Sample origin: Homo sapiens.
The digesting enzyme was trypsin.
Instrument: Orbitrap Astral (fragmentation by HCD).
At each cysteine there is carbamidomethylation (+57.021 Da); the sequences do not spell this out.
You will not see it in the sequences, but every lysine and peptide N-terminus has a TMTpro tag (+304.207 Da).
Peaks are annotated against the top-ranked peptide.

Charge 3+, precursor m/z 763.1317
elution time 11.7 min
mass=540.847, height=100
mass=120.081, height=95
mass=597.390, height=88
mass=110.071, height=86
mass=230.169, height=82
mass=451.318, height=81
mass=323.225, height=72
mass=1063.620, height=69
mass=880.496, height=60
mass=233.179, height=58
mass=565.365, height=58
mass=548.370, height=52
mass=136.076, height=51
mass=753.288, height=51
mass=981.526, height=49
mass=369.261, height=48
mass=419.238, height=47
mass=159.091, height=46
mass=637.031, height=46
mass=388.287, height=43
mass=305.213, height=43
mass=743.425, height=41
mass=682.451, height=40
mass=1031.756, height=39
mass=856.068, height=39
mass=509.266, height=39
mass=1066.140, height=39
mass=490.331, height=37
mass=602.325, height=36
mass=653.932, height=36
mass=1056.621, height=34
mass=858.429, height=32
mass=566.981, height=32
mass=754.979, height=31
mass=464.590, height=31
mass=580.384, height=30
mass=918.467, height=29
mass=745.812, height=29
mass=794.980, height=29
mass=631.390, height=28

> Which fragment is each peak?
m/z 159.091: Imm-W
m/z 305.213: tag ion
m/z 369.261: b1(2+)
m/z 451.318: y1
m/z 490.331: b3(2+)
m/z 540.847: b4(2+)
m/z 565.365: y2
m/z 597.390: b5(2+)
m/z 653.932: b6(2+)
m/z 981.526: y5

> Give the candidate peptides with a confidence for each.
KIETLLTEWNK (99%)